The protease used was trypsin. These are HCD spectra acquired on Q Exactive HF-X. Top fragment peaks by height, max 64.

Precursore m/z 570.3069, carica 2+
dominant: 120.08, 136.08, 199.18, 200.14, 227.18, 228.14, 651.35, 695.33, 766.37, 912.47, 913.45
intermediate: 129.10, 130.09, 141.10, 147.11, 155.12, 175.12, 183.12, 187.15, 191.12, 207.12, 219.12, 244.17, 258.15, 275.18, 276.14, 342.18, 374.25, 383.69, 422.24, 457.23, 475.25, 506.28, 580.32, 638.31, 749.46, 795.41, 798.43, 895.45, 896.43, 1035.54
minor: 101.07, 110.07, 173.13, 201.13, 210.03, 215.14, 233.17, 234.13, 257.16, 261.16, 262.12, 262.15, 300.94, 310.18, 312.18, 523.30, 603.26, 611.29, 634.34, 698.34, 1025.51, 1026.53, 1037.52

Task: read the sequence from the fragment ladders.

Precursor m/z 570.3069, charge 2+, neutral mass 1138.599 Da.

The y series is read from the C-terminus and starts from water plus a proton (19.018):
y1 147.11: +128.09 = K
y2 275.18: +128.07 = Q
y3 422.24: +147.06 = F
y4 523.30: +101.06 = T
y5 580.32: +57.02 = G
y6 651.35: +71.03 = A
y7 798.43: +147.08 = F
y8 912.47: +114.04 = N
Delta (MH+ - last y): 227.14 = a gap, perhaps A + R, or L/I + N, or Q + V

b series from the N-terminal end, starting value H+ (1.007):
b2 228.14: +227.13 = a gap, perhaps A + R, or L/I + N, or Q + V
b3 342.18: +114.04 = N

Combined: <gap 227.13>NFAGTFQK. These steps give only the mass of each gap.

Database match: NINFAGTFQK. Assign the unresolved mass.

NI accounts for the 227.13 gap (calc. 227.127).
The peptide's calculated mass is 1138.577 Da.

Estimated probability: 90%
Assignments: 101.07 is immonium Q, 120.08 is immonium F, 129.10 is y1-H2O, 130.09 is y1-NH3, 147.11 is y1, 200.14 is a2, 228.14 is b2, 257.16 is y2-H2O, 258.15 is y2-NH3, 275.18 is y2, 276.14 is int. FAG, 342.18 is b3, 422.24 is y3, 523.30 is y4, 580.32 is y5, 651.35 is y6, 798.43 is y7, 895.45 is y8-NH3, 912.47 is y8